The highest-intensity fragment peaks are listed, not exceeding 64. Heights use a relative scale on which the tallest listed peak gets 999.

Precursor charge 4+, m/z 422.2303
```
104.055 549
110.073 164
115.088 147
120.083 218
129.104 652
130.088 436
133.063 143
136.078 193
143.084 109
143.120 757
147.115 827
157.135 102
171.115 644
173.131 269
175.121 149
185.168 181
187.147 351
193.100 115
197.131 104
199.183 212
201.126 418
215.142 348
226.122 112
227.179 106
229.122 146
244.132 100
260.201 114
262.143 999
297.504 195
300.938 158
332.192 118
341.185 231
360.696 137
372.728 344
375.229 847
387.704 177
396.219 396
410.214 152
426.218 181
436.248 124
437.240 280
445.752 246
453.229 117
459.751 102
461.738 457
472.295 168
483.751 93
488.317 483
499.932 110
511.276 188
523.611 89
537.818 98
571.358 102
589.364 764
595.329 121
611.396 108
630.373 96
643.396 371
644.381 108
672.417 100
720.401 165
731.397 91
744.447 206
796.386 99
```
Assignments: 262.143 is y2, 375.229 is y3, 147.115 is y1, 589.364 is y5, 143.120 is a2, 129.104 is y1-H2O, 171.115 is b2, 104.055 is Imm-M, 488.317 is y4, 130.088 is y1-NH3, 201.126 is internal-LD-CO, 187.147 is internal-TL-CO, 215.142 is internal-TL, 199.183 is internal-LL-CO, 720.401 is y6, 110.073 is Imm-H, 115.088 is internal-AA-CO, 229.122 is internal-LD, 143.084 is internal-AA, 227.179 is internal-LL, 197.131 is internal-TL-H2O, 571.358 is y5-H2O, 244.132 is y2-H2O, 483.751 is b9^2
Peptide: VAADHKVNMMTLLDK (prob. 99%)
Backbone bonds with an ion: 7 of 14
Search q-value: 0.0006
Protein: Fructose-specific PTS enzymes: IIB component (levE, A0A2X0QLZ7)
Organism: Brochothrix thermosphacta
Order taken from the database: V1-A2, A3-M9

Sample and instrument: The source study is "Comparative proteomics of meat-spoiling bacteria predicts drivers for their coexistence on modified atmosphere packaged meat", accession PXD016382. Conditions of this sample: material: bacterial cells; medium: meat simulation medium; time: exponential growth phase. Proteins were digested with trypsin. MS instrument: Q Exactive HF-X | fragmentation: HCD.